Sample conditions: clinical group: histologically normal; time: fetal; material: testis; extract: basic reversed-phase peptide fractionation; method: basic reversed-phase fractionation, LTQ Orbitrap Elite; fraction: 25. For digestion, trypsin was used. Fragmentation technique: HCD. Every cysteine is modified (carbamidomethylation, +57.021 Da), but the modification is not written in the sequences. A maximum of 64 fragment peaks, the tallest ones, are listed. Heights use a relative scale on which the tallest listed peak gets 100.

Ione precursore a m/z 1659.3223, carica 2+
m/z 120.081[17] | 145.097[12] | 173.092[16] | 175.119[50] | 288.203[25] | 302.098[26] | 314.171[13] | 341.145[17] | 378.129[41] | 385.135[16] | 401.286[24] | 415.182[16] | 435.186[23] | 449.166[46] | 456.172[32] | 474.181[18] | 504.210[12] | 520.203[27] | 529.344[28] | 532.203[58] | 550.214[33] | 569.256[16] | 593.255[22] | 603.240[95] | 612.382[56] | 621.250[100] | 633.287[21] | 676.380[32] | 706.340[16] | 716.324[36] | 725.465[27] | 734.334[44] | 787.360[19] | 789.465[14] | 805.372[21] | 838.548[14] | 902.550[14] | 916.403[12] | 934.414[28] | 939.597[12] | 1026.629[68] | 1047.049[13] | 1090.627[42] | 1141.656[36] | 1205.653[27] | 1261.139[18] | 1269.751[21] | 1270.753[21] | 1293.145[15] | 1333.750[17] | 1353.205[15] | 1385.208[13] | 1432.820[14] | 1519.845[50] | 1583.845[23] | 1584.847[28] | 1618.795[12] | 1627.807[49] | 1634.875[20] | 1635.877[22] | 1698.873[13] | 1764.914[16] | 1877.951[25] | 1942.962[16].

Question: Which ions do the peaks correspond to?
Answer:
* 621.250 = b6
* 603.240 = b6-H2O
* 1026.629 = y9-CH4SO
* 532.203 = b5-H2O
* 612.382 = y5-CH4SO
* 175.119 = y1
* 1519.845 = y13-CH4SO
* 449.166 = int AFDD
* 734.334 = b7
* 1090.627 = y9
* 378.129 = int FDD
* 1141.656 = y10-CH4SO
* 716.324 = b7-H2O
* 550.214 = b5
* 676.380 = y5
* 934.414 = b9
* 529.344 = y4
* 1584.847 = y13 iso1
* 725.465 = y6-CH4SO
* 1205.653 = y10
* 302.098 = int DDA
* 288.203 = y2
* 1877.951 = y16-CH4SO
* 401.286 = y3
* 1583.845 = y13
* 435.186 = b4
* 593.255 = a6
* 1635.877 = y14-CH4SO iso1
* 805.372 = b8
* 1269.751 = y11-CH4SO
* 1270.753 = y11-CH4SO iso1
* 1634.875 = y14-CH4SO
* 787.360 = b8-H2O
* 120.081 = F immonium
* 1333.750 = y11
* 415.182 = int DDAI
* 706.340 = a7
* 173.092 = b2
* 838.548 = y7-CH4SO
* 789.465 = y6
* 1432.820 = y12-CH4SO
* 902.550 = y7
* 314.171 = int IAE
* 1698.873 = y14
* 916.403 = b9-H2O
* 145.097 = a2
* 939.597 = y8-CH4SO

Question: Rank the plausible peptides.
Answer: TAFDDAIAELDTLNEDSYKDSTLIM[Oxidation]QLLR - 0.99

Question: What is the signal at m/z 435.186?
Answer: The peak at m/z 435.186 belongs to b4, i.e. the first 4 residues (TAFD), charge 1+.

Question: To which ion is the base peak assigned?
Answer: m/z 621.250 = b6; the first 6 residues (TAFDDA), charge 1+.

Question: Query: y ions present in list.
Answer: y1, y2, y3, y4, y5, y6, y7, y9, y10, y11, y13 and y14.